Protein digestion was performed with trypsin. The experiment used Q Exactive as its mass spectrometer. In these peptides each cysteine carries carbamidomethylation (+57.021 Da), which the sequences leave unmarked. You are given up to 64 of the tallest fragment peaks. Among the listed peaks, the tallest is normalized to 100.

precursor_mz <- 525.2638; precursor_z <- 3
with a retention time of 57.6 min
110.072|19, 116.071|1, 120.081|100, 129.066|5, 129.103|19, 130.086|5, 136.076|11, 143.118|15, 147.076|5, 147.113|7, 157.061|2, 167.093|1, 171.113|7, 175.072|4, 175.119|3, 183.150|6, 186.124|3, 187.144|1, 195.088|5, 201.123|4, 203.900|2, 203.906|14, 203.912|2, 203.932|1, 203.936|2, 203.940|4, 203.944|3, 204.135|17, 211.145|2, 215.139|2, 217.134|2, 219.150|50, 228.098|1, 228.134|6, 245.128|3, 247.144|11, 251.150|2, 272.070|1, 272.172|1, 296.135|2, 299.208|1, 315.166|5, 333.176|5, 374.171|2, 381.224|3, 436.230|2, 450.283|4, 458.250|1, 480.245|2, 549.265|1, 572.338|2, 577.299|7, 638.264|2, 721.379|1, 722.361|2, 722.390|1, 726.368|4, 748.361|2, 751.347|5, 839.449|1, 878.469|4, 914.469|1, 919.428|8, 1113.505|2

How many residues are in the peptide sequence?
It has 15 residues.

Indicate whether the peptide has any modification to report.
No reportable modification.

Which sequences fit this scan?
FVITGHGNGNPFEGK
Confidence: 0.99

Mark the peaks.
120.081 imm(F)
219.150 a2
129.103 y1-18
110.072 imm(H)
204.135 y2
247.144 b2
919.428 y9
577.299 y5
147.113 y1
195.088 int(GH)
130.086 y1-17
333.176 y3
315.166 y3-18
245.128 int(PF)
186.124 y2-18
374.171 int(PFE)
1113.505 y11
748.361 y7
296.135 int(TGH)
217.134 int(PF-28)
215.139 int(IT)
480.245 y4
187.144 int(IT-28)
167.093 y3^2

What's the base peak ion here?
Identity of m/z 120.081: imm(F) - the immonium ion of phenylalanine.

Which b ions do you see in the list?
b2.

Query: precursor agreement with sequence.
Against the calculated m/z of 525.2634, the error is +0.7 ppm.